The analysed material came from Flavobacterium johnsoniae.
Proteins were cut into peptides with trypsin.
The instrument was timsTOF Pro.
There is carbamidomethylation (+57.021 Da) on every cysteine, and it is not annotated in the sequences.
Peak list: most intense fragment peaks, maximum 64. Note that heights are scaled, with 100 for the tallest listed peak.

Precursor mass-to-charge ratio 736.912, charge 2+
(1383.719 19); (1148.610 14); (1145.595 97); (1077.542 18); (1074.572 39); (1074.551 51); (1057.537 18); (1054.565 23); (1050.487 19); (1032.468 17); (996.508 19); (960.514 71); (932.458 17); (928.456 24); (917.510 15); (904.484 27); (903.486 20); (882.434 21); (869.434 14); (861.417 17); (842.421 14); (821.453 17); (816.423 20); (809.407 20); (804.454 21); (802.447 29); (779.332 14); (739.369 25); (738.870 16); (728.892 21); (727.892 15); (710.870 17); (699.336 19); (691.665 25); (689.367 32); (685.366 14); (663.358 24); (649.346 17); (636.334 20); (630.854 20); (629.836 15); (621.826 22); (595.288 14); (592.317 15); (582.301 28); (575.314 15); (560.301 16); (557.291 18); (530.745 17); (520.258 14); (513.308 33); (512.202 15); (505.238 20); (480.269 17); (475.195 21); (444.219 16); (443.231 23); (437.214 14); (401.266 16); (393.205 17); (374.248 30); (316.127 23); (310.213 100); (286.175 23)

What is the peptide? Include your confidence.
* LTIANGTINNSNIK	0.99

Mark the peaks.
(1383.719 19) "?"; (1148.610 14) "?"; (1145.595 97) "y11"; (1077.542 18) "?"; (1074.572 39) "?"; (1074.551 51) "y10"; (1057.537 18) "y10-NH3"; (1054.565 23) "?"; (1050.487 19) "?"; (1032.468 17) "?"; (996.508 19) "?"; (960.514 71) "y9"; (932.458 17) "?"; (928.456 24) "?"; (917.510 15) "?"; (904.484 27) "?"; (903.486 20) "y8"; (882.434 21) "?"; (869.434 14) "?"; (861.417 17) "?"; (842.421 14) "?"; (821.453 17) "?"; (816.423 20) "?"; (809.407 20) "?"; (804.454 21) "?"; (802.447 29) "y7"; (779.332 14) "?"; (739.369 25) "?"; (738.870 16) "?"; (728.892 21) "?"; (727.892 15) "prec-H2O^2"; (710.870 17) "?"; (699.336 19) "?"; (691.665 25) "?"; (689.367 32) "y6"; (685.366 14) "?"; (663.358 24) "?"; (649.346 17) "?"; (636.334 20) "?"; (630.854 20) "?"; (629.836 15) "y12^2"; (621.826 22) "?"; (595.288 14) "?"; (592.317 15) "?"; (582.301 28) "?"; (575.314 15) "y5"; (560.301 16) "?"; (557.291 18) "?"; (530.745 17) "?"; (520.258 14) "?"; (513.308 33) "b5"; (512.202 15) "?"; (505.238 20) "?"; (480.269 17) "?"; (475.195 21) "?"; (444.219 16) "?"; (443.231 23) "?"; (437.214 14) "?"; (401.266 16) "?"; (393.205 17) "y7-NH3^2"; (374.248 30) "?"; (316.127 23) "internal-NNS"; (310.213 100) "b3-H2O"; (286.175 23) "internal-TIA"